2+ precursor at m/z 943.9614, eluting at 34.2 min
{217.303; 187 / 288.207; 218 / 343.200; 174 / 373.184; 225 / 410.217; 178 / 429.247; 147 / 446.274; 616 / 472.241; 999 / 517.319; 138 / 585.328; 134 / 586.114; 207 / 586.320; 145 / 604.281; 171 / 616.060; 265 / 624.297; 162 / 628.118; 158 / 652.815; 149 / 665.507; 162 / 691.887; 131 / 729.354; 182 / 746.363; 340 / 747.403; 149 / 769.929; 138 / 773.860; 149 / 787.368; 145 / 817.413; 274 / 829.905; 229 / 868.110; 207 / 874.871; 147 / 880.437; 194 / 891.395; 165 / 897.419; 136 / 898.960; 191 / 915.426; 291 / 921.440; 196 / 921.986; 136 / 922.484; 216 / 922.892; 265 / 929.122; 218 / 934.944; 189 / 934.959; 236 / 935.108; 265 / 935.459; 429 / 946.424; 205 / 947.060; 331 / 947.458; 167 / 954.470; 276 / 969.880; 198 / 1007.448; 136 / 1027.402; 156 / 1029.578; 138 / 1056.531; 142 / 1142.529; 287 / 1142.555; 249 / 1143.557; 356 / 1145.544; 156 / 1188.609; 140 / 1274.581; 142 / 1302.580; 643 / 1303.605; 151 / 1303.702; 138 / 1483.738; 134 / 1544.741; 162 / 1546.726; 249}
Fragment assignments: {"b(4)+": 472.241, "y(12)+": 1302.580, "y(4)+": 446.274, "precursor-NH3++": 935.459, "b(8)-H2O+": 915.426, "y(9)+": 954.470, "y(8)+": 817.413, "y(11)+": 1142.555, "y(2)+": 288.207, "precursor-H2O++": 934.944, "y(7)-NH3+": 729.354, "b(3)+": 343.200, "y(14)+": 1544.741, "y(4)-NH3+": 429.247, "y(5)+": 517.319, "b(5)+": 585.328}
Peptide matches:
#1 [+57.0215]-ATIELC[+57.0215]STHANDASALR [leaning]

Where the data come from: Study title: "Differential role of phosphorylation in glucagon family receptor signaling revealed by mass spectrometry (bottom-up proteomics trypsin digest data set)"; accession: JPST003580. Species sampled: Homo sapiens. Proteins were subjected to digestion with trypsin.